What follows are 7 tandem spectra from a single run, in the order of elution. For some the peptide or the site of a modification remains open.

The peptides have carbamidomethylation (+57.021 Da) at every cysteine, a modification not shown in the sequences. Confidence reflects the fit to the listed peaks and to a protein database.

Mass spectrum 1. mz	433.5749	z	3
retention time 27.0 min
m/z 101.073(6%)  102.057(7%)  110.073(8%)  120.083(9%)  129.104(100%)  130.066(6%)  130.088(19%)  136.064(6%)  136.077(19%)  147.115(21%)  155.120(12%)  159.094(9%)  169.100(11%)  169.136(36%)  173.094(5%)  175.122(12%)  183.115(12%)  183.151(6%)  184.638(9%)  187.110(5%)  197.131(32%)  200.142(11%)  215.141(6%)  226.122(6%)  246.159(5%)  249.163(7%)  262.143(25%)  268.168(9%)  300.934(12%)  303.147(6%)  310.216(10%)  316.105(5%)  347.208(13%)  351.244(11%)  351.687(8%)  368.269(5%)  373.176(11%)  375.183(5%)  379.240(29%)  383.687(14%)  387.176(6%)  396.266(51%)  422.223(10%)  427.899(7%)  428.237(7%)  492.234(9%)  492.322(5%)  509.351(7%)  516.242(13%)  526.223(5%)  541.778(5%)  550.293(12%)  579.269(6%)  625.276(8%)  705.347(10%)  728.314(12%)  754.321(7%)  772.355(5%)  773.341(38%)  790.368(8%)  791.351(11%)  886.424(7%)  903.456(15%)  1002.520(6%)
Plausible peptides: {"KAPVLQT(-18.01)STEDK": "85%", "anything else": "15%"}
Theoretical neutral mass: 1297.6878 Da | Protein: NlpC/P60 family protein (RAK27_03750, A0AAW9JR37) | Protein positions: 240-251 | Protein's organism: Carnobacterium maltaromaticum | Stretches of unproven order: K1-A2, Q6-T7, T9-E10
Explained peaks: 101.073 -> immonium Q; 102.057 -> immonium E; 129.104 -> y_1-H2O; 130.088 -> y_1-NH3; 147.115 -> y_1; 183.115 -> b_2-NH3; 200.142 -> b_2; 262.143 -> y_2; 268.168 -> int APV; 310.216 -> int PVL; 368.269 -> a_4; 373.176 -> y_3-H2O; 379.240 -> b_4-NH3; 387.176 -> y_7-NH3(2+); 396.266 -> b_4; 427.899 -> p-NH3(3+); 428.237 -> p-NH3(3+) iso1; 492.234 -> y_4; 492.322 -> b_5-NH3; 509.351 -> b_5; 541.778 -> y_10-NH3(2+); 550.293 -> y_10(2+); 579.269 -> y_5; 772.355 -> y_7-H2O; 773.341 -> y_7-NH3; 790.368 -> y_7; 886.424 -> y_8-NH3; 903.456 -> y_8; 1002.520 -> y_9

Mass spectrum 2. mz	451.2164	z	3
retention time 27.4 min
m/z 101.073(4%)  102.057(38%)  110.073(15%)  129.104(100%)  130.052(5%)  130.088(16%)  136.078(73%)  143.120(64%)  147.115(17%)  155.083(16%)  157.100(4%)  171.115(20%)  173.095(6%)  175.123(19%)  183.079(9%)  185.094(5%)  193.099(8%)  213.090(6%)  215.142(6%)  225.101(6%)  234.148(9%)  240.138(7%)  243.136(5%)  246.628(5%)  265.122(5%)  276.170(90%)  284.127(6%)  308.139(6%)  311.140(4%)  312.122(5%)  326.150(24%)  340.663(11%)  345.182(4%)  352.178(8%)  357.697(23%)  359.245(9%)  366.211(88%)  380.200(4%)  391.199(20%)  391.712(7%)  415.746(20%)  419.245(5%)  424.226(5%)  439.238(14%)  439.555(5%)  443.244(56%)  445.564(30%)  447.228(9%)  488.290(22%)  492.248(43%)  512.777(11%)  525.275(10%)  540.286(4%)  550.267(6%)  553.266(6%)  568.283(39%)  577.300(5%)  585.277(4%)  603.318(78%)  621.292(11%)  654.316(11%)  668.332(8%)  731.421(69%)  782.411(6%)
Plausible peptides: {"TSHIEYETDTR": "99%"}
Theoretical neutral mass: 1350.6052 Da | Protein: Elongation factor Tu (tuf, A0AAW9K5J9) | Protein positions: 65-75 | Protein's organism: Carnobacterium maltaromaticum | Cleavage: one end was not made by the enzyme | Stretches of unproven order: T1-H3
Explained peaks: 102.057 -> immonium E; 110.073 -> immonium H; 136.078 -> immonium Y; 175.123 -> y_1; 246.628 -> y_4(2+); 276.170 -> y_2; 308.139 -> b_3-H2O; 326.150 -> b_3; 380.200 -> int HIE; 391.199 -> y_3; 439.238 -> b_4; 492.248 -> y_4; 540.286 -> a_5; 550.267 -> b_5-H2O; 568.283 -> b_5; 621.292 -> y_5

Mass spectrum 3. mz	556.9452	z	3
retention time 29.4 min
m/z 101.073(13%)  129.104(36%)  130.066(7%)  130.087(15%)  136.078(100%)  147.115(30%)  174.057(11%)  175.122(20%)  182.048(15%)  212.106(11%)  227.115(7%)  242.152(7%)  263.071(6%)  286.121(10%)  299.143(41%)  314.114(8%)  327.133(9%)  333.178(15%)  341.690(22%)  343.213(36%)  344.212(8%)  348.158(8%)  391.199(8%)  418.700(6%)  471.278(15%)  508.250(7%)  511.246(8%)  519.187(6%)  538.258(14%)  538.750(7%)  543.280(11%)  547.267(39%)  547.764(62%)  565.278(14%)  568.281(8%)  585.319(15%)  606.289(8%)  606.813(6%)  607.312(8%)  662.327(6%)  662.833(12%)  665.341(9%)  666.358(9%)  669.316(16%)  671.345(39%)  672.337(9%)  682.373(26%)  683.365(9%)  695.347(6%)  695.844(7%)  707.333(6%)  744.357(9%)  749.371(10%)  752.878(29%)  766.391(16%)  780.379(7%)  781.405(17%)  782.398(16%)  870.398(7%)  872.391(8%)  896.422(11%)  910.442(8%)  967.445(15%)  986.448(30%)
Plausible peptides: {"YYERPYNPNQPAR via the M+1 peak": "99%"}
Theoretical neutral mass: 1666.7852 Da | Protein: Phage tail tip lysozyme (RAK27_08505, A0AAW9JQF9) | Protein positions: 124-136 | Protein's organism: Carnobacterium maltaromaticum | Stretches of unproven order: E3-N7, P11-A12
Explained peaks: 101.073 -> immonium Q; 136.078 -> immonium Y; 175.122 -> y_1; 212.106 -> int NP; 299.143 -> a_2; 333.178 -> y_6-NH3(2+); 341.690 -> y_6(2+); 343.213 -> y_3; 471.278 -> y_4; 585.319 -> y_5; 662.833 -> y_11-NH3(2+); 665.341 -> y_6-NH3; 671.345 -> y_11(2+); 682.373 -> y_6; 744.357 -> y_12-NH3(2+); 752.878 -> y_12(2+); 986.448 -> b_7

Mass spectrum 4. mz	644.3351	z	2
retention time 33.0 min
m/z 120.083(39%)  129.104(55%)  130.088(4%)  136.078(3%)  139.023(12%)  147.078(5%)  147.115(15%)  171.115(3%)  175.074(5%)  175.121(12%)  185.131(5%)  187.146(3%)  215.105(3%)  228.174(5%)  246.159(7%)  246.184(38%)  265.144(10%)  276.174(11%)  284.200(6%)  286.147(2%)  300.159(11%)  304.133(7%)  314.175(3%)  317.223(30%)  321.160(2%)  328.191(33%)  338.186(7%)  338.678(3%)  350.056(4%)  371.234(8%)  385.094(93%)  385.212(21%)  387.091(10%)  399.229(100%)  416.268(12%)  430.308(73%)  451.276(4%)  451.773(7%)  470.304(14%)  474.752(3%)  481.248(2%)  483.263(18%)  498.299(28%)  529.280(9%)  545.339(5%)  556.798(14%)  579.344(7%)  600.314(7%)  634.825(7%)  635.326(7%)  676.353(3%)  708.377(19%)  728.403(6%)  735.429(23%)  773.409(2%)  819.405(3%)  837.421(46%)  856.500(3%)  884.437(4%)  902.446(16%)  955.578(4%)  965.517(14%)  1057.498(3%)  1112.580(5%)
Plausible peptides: {"SSFKEEQIYR via the M+1 peak": "99%"}
Theoretical neutral mass: 1285.6303 Da | Protein: Glucose-6-phosphate 1-dehydrogenase (zwf, A0AAW9JP76) | Protein positions: 167-176 | Protein's organism: Carnobacterium maltaromaticum | Stretches of unproven order: E6-Q7
Explained peaks: 120.083 -> immonium F; 136.078 -> immonium Y; 147.078 -> a_2; 175.074 -> b_2; 175.121 -> y_1; 304.133 -> b_3-H2O; 321.160 -> y_2-NH3; 338.186 -> y_2; 451.276 -> y_3; 474.752 -> y_7-NH3(2+); 483.263 -> y_7(2+); 556.798 -> y_8(2+); 600.314 -> y_9(2+); 634.825 -> p-H2O(2+); 635.326 -> p-H2O(2+) iso1; 708.377 -> y_5; 819.405 -> y_6-H2O; 837.421 -> y_6; 965.517 -> y_7; 1112.580 -> y_8

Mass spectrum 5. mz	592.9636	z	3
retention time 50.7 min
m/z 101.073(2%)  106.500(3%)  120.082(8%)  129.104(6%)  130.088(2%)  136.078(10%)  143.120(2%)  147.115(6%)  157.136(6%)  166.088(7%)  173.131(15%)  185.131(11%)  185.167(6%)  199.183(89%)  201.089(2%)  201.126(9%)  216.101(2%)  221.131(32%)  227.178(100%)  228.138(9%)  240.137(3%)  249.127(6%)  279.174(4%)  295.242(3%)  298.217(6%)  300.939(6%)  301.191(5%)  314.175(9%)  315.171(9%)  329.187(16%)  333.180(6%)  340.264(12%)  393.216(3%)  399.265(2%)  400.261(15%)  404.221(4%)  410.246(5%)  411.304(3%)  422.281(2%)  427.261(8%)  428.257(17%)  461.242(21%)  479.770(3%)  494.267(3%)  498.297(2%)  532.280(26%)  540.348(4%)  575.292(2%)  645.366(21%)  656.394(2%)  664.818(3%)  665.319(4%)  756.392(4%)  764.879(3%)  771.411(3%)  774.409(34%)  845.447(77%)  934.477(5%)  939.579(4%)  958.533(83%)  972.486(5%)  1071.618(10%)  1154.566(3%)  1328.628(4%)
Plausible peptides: {"TFSLSSGYYDAYFKK": "90%"}
Theoretical neutral mass: 1775.8407 Da | Cleavage: one end was not made by the enzyme | Stretches of unproven order: T1-F2, S3-L4, G7-Y8, D10-Y12, F13-K14
Explained peaks: 120.082 -> immonium F; 129.104 -> y_1-H2O; 130.088 -> y_1-NH3; 136.078 -> immonium Y; 147.115 -> y_1; 221.131 -> a_2; 249.127 -> b_2; 422.281 -> y_3; 664.818 -> y_11(2+); 665.319 -> y_11(2+) iso1; 764.879 -> y_13(2+); 771.411 -> y_6; 934.477 -> y_7; 1154.566 -> y_9; 1328.628 -> y_11

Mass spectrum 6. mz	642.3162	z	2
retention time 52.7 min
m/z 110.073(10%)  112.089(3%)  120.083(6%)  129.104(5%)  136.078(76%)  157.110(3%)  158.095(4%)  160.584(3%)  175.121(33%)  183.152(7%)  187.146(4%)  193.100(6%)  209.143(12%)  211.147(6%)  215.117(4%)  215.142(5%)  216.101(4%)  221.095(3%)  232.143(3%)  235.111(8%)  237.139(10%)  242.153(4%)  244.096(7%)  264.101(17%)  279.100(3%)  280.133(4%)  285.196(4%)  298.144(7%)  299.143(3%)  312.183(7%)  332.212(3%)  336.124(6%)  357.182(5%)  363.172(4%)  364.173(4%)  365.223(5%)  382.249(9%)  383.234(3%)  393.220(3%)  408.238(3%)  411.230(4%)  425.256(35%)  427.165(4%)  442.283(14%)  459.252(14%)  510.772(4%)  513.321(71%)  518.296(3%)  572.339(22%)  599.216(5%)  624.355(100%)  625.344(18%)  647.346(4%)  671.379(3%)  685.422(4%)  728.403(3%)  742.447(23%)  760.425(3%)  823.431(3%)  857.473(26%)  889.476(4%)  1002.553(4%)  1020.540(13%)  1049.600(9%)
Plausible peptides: {"(+43.01)-GYYDGIIFHR": "75%", "(+43.01)-GYYDGLLFHR": "5%", "(+43.01)-GYYDGLIFHR": "5%", "anything else": "15%"}
These differ only by I and L, which have the same mass.
Explained peaks for the first candidate: 110.073 -> immonium H; 112.089 -> immonium R-NH3; 120.083 -> immonium F; 136.078 -> immonium Y; 157.110 -> y_1-H2O; 158.095 -> y_1-NH3; 175.121 -> y_1; 264.101 -> b_2; 312.183 -> y_2; 336.124 -> int YDG; 427.165 -> b_3; 459.252 -> y_3; 510.772 -> y_8(2+); 572.339 -> y_4; 599.216 -> b_5; 685.422 -> y_5; 742.447 -> y_6; 857.473 -> y_7; 1020.540 -> y_8

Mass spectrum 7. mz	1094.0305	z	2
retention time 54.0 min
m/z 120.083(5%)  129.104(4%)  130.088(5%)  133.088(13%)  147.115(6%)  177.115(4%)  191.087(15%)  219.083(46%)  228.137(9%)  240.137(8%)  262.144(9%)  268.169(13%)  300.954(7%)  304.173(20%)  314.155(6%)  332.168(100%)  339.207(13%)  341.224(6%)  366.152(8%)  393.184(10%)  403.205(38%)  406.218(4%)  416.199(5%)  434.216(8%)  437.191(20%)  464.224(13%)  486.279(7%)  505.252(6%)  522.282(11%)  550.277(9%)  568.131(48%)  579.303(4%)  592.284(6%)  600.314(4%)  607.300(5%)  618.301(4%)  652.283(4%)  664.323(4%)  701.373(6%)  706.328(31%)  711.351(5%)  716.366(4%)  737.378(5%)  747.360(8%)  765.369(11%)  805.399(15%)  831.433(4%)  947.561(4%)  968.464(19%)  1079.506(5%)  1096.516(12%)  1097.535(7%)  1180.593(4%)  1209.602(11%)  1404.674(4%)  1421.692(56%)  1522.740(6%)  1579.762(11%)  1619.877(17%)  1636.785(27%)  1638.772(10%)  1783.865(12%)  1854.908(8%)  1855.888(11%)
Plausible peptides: {"M(+15.99)AIAFGGTPDIQYVNQAMDK via the M+1 peak": "99%"}
Theoretical neutral mass: 2185.0184 Da | Protein: ABC transporter permease (RAK27_02265, A0AAW9JVH0) | Protein positions: 111-130 | Protein's organism: Carnobacterium maltaromaticum | Stretches of unproven order: M1-A2, P9-D10
Explained peaks: 120.083 -> immonium F; 129.104 -> y_1-H2O; 130.088 -> y_1-NH3; 147.115 -> y_1; 191.087 -> a_2; 219.083 -> b_2; 262.144 -> y_2; 268.169 -> b_3-CH4SO; 304.173 -> a_3; 314.155 -> b_3-H2O; 332.168 -> b_3; 339.207 -> b_4-CH4SO; 393.184 -> y_3; 403.205 -> b_4; 464.224 -> y_4; 486.279 -> b_5-CH4SO; 522.282 -> a_5; 550.277 -> b_5; 579.303 -> a_6; 592.284 -> y_5; 607.300 -> b_6; 664.323 -> b_7; 701.373 -> b_8-CH4SO; 706.328 -> y_6; 711.351 -> y_12(2+); 737.378 -> a_8; 747.360 -> b_8-H2O; 765.369 -> b_8; 805.399 -> y_7; 968.464 -> y_8; 1079.506 -> y_9-NH3; 1096.516 -> y_9; 1209.602 -> y_10; 1404.674 -> y_12-NH3; 1421.692 -> y_12; 1522.740 -> y_13; 1579.762 -> y_14; 1636.785 -> y_15; 1783.865 -> y_16; 1854.908 -> y_17

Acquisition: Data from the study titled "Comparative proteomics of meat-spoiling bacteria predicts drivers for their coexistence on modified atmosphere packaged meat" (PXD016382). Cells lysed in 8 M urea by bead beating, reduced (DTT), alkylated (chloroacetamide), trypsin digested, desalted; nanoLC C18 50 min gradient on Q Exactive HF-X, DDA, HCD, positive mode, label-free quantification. Protease used: trypsin. MS2 spectra: HCD, acquired on Q Exactive HF-X.